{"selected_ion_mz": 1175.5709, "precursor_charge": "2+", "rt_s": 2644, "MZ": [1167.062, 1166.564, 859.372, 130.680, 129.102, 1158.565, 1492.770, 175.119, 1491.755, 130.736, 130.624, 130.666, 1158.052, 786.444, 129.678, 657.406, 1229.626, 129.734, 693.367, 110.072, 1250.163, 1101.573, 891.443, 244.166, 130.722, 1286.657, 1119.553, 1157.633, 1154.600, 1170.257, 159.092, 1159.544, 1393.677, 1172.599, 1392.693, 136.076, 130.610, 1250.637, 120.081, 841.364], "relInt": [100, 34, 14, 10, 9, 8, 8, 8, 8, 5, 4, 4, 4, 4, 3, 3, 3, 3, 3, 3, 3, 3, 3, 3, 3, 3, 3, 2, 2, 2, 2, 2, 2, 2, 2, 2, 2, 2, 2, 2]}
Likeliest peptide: QREAMQDVYGAWEELQQLR [0.90]
Calculated mass: 2349.1172 Da | Error: +4.3 ppm | Bond coverage: 8 of 18 | From protein: Tetratricopeptide repeat protein (Amuc_0965, B2UQR2) | Species: Akkermansia muciniphila | Measured neutral mass: 2349.127 Da
Assignments: 136.076 is Imm-Y, 159.092 is Imm-W, 175.119 is y1, 657.406 is y5, 786.444 is y6, 841.364 is b7-H2O, 859.372 is b7, 1101.573 is y8, 1154.600 is y9-H2O, 1166.564 is p-H2O++, 1167.062 is p-NH3++, 1172.599 is y9, 1229.626 is y10, 1392.693 is y11, 1491.755 is y12, 1492.770 is y12 M+1

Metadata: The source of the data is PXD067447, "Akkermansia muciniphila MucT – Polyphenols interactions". This sample is of Akkermansia muciniphila ATCC BAA-835 origin. Conditions of this sample: strain: MucT (ATCC BAA-835); material: cells; medium: basal medium; treatment: vehicle control; time: 12 h. Enzymatic digestion was performed using trypsin. Peptides were fragmented with HCD and the spectra were recorded on Orbitrap Exploris 480.